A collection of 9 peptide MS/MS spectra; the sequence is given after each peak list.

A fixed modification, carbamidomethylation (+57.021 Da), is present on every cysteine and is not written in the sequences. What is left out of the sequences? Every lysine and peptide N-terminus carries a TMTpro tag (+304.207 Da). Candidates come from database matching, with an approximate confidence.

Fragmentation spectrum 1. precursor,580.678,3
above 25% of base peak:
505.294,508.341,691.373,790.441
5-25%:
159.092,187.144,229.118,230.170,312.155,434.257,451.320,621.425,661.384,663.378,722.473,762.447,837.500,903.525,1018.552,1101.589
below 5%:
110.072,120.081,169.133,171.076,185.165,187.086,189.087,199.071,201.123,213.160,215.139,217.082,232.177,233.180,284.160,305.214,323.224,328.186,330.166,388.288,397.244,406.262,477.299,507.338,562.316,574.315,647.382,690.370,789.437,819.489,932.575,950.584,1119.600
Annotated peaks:
y1+ 451.320
y2+ 508.341
y3+ 621.425
y4+ 722.473
y5+ 837.500
y6+ 950.584
b1+ 434.257
b2+ 505.294
b3+ 691.373
b4+ 790.441
b5+ 903.525
b6+ 1018.552
b7+ 1119.600
y5-H2O+ 819.489
y6-H2O+ 932.575
b7-H2O+ 1101.589
a1+ 406.262
a2+ 477.299
a3+ 663.378
a4+ 762.447
int(VL-CO) 185.165
int(TI-CO) 187.144
int(DT-CO) 189.087
int(DT-H2O) 199.071
int(LD-CO) 201.123
int(VL) 213.160
int(TI) 215.139
int(DT) 217.082
int(LD) 229.118
int(LDT-H2O) 312.155
int(VLD) 328.186
int(LDT) 330.166
imm. W 159.092
intact tag 305.214
Candidate peptides:
#1 EAWVLDTIGK | confident
Elemental formula: C68[13C]14H132N14[15N]4O22
Backbone bonds with an ion: 9 of 9

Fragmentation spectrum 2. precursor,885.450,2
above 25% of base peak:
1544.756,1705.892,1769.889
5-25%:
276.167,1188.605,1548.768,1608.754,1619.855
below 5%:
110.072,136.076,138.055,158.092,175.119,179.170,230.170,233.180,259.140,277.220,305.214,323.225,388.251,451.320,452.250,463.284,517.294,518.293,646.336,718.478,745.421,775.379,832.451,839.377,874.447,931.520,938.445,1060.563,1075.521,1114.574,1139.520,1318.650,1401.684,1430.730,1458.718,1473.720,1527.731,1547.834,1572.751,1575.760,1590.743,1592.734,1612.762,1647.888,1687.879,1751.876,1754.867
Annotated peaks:
y1+ 175.119
y2+ 276.167
y4+ 518.293
y6+ 745.421
y7+ 832.451
y8+ 931.520
y9+ 1060.563
y11+ 1318.650
b1+ 452.250
b4+ 839.377
b5+ 938.445
b7+ 1139.520
y1-NH3+ 158.092
y2-NH3+ 259.140
b2-CH4SO+ 517.294
b3-CH4SO+ 646.336
b4-CH4SO+ 775.379
b5-CH4SO+ 874.447
b7-CH4SO+ 1075.521
b8-CH4SO+ 1188.605
b10-CH4SO+ 1430.730
prec+ 1769.889
intact tag 305.214
Candidate peptides:
#1 M(ox)EEEVSNILETR | fairly confident
Elemental formula: C67[13C]7H125N17[15N]2O28S
Backbone bonds with an ion: 9 of 11

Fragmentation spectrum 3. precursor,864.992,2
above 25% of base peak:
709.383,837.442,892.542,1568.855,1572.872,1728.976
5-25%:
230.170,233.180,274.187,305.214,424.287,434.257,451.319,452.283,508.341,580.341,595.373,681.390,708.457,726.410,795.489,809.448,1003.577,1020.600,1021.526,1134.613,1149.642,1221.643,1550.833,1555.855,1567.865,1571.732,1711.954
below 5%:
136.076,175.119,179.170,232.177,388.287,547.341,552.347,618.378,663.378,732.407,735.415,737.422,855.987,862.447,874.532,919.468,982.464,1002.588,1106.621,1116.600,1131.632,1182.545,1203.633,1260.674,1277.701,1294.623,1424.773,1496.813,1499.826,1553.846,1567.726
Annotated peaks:
y1+ 451.319
y2+ 508.341
y3+ 595.373
y4+ 708.457
y5+ 795.489
y6+ 892.542
y7+ 1020.600
y8+ 1149.642
y9+ 1277.701
b1+ 452.283
b2+ 580.341
b3+ 709.383
b4+ 837.442
b6+ 1021.526
b7+ 1134.613
b8+ 1221.643
y6-H2O+ 874.532
y7-H2O+ 1002.588
y7-NH3+ 1003.577
y8-H2O+ 1131.632
b7-H2O+ 1116.600
b8-H2O+ 1203.633
a1+ 424.287
a2+ 552.347
a3+ 681.390
a4+ 809.448
a7+ 1106.621
prec-H2O++ 855.987
prec+ 1728.976
intact tag 305.214
Candidate peptides:
#1 FQEQPSLSGK | confident
Elemental formula: C65[13C]14H127N15[15N]4O23
Backbone bonds with an ion: 9 of 9

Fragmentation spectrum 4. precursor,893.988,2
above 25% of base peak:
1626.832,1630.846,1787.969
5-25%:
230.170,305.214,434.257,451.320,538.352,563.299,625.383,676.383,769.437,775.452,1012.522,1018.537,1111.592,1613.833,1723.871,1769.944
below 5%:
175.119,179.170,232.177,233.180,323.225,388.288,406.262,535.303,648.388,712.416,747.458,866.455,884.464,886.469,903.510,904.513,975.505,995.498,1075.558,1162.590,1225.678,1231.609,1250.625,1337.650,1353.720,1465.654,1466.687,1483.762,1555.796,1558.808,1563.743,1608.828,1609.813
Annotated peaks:
y1+ 451.320
y2+ 538.352
y3+ 625.383
y4+ 712.416
y5+ 769.437
y6+ 884.464
y7+ 1012.522
y8+ 1111.592
y10+ 1353.720
b1+ 434.257
b2+ 563.299
b3+ 676.383
b4+ 775.452
b5+ 903.510
b6+ 1018.537
b7+ 1075.558
b8+ 1162.590
y6-H2O+ 866.455
y7-NH3+ 995.498
b9-H2O+ 1231.609
a1+ 406.262
a2+ 535.303
a3+ 648.388
a4+ 747.458
intact tag 305.214
Candidate peptides:
#1 EELVQDGSSSK | confident
Elemental formula: C63[13C]14H129N15[15N]4O28
Backbone bonds with an ion: 10 of 10

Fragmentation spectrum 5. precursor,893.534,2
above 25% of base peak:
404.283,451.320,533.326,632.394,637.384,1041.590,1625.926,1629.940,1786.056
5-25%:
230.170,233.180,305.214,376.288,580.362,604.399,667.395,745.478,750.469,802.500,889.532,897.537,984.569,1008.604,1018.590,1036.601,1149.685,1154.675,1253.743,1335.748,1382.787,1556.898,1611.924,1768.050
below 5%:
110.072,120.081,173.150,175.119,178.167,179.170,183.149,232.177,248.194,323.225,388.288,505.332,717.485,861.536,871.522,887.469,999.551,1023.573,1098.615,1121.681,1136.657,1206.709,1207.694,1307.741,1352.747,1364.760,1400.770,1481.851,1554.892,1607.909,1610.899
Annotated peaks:
y1+ 451.320
y4+ 750.469
y7+ 1154.675
y8+ 1253.743
b2+ 533.326
b3+ 632.394
b6+ 1036.601
b9+ 1335.748
y6-H2O+ 1008.604
y7-H2O+ 1136.657
b6-H2O+ 1018.590
a2+ 505.332
a3+ 604.399
prec+ 1786.056
intact tag 305.214
Candidate peptides:
#1 LDVQYLADIK | fairly confident
Elemental formula: C70[13C]14H138N14[15N]4O23
Backbone bonds with an ion: 4 of 9

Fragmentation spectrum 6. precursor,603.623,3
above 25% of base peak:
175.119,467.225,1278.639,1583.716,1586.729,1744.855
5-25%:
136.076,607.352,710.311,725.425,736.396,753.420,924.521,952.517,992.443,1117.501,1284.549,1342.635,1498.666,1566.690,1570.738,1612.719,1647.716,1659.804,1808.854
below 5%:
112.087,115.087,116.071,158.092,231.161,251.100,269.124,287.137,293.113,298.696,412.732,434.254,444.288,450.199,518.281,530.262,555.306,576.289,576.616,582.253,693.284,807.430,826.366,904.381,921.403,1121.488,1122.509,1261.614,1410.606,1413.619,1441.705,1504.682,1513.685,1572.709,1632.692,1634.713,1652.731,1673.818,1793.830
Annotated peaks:
y1+ 175.119
y3+ 467.225
y4+ 582.253
y5+ 710.311
b1++ 231.161
b3+ 753.420
b4++ 412.732
b5+ 952.517
b8+ 1342.635
y1-NH3+ 158.092
y2-NH3+ 287.137
y3-NH3+ 450.199
y5-NH3+ 693.284
y7-CH4SO+ 921.403
y8-CH4SO+ 992.443
y9-CH4SO+ 1121.488
y10-CH4SO+ 1284.549
b2-NH3+ 607.352
b3-NH3+ 736.396
b4-NH3+ 807.430
b8-CH4SO+ 1278.639
b9-CH4SO+ 1441.705
b10-CH4SO+ 1570.738
a3+ 725.425
a5+ 924.521
prec+ 1808.854
imm. R-NH3 112.087
imm. Y 136.076
Candidate peptides:
#1 RYEAQM(ox)QDYER | confident
Elemental formula: C70[13C]7H118N20[15N]2O26S
Backbone bonds with an ion: 8 of 10

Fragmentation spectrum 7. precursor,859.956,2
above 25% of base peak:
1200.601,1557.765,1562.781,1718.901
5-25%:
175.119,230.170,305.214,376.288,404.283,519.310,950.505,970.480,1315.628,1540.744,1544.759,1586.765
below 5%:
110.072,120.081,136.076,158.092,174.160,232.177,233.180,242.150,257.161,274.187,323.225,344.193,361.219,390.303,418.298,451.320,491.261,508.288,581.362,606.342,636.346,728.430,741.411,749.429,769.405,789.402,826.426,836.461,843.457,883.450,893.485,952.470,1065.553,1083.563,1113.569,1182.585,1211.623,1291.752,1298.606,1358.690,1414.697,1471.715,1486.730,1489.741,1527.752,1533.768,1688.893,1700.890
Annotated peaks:
y1+ 175.119
y2+ 274.187
y3+ 361.219
y4+ 508.288
y5+ 636.346
y6+ 749.429
y7+ 836.461
y8+ 893.485
y9+ 950.505
y10+ 1113.569
y11+ 1200.601
y12+ 1315.628
b1+ 404.283
b2+ 519.310
b3+ 606.342
b4+ 769.405
b5+ 826.426
b6+ 883.450
b7+ 970.480
b8+ 1083.563
b9+ 1211.623
b10+ 1358.690
y1-NH3+ 158.092
y2-NH3+ 257.161
y3-NH3+ 344.193
y4-NH3+ 491.261
y11-H2O+ 1182.585
y12-NH3+ 1298.606
b7-H2O+ 952.470
b8-H2O+ 1065.553
b12-NH3+ 1527.752
a1+ 376.288
a4+ 741.411
prec+ 1718.901
imm. F 120.081
imm. Y 136.076
intact tag 305.214
Candidate peptides:
#1 VDSYGGSLQFSVR | confident
Elemental formula: C70[13C]7H120N18[15N]2O24
Backbone bonds with an ion: 12 of 12

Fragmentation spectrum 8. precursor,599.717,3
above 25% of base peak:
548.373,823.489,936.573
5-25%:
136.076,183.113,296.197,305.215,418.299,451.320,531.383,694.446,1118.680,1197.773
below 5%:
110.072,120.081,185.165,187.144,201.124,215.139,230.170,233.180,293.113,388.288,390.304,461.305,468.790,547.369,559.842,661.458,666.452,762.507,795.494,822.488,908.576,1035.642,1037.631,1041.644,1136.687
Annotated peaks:
y1+ 451.320
y2+ 548.373
y3+ 661.458
y4+ 762.507
b1+ 418.299
b2+ 531.383
b3+ 694.446
b4+ 823.489
b5+ 936.573
b6+ 1035.642
b7+ 1136.687
b7-H2O+ 1118.680
a1+ 390.304
a3+ 666.452
a4+ 795.494
a5+ 908.576
int(VT-H2O) 183.113
int(TI-CO) 187.144
int(VT) 201.124
int(TI) 215.139
int(YE) 293.113
imm. Y 136.076
intact tag 305.215
Candidate peptides:
#1 LLYELVTIPK | confident
Elemental formula: C74[13C]14H147N13[15N]4O21
Backbone bonds with an ion: 9 of 9

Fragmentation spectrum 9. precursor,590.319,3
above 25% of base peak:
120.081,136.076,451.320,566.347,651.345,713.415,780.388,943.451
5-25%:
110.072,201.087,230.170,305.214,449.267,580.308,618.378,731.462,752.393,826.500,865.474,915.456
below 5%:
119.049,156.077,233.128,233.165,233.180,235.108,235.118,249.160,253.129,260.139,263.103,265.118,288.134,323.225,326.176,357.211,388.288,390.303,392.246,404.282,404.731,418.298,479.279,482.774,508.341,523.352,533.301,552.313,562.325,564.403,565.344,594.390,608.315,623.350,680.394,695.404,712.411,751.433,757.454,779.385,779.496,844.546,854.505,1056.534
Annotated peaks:
y1+ 451.320
y2+ 566.347
y3+ 713.415
y3++ 357.211
y4+ 826.500
b1+ 392.246
b2+ 449.267
b3+ 580.308
b4+ 651.345
b5+ 780.388
b6+ 943.451
b7+ 1056.534
y3-H2O+ 695.404
a3+ 552.313
a4+ 623.350
a5+ 752.393
a6+ 915.456
int(AE) 201.087
int(FD-CO) 235.108
int(FD) 263.103
imm. F 120.081
imm. Y 136.076
intact tag 305.214
Candidate peptides:
#1 SGMAEYLFDK | confident
Elemental formula: C68[13C]14H127N13[15N]4O23S
Backbone bonds with an ion: 9 of 9

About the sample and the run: organism=Python bivittatus. enzyme=trypsin. Acquisition was done on Q Exactive HF-X. These are deconvoluted peaks, so an ion of higher charge, the precursor included, can appear at its 1+ m/z.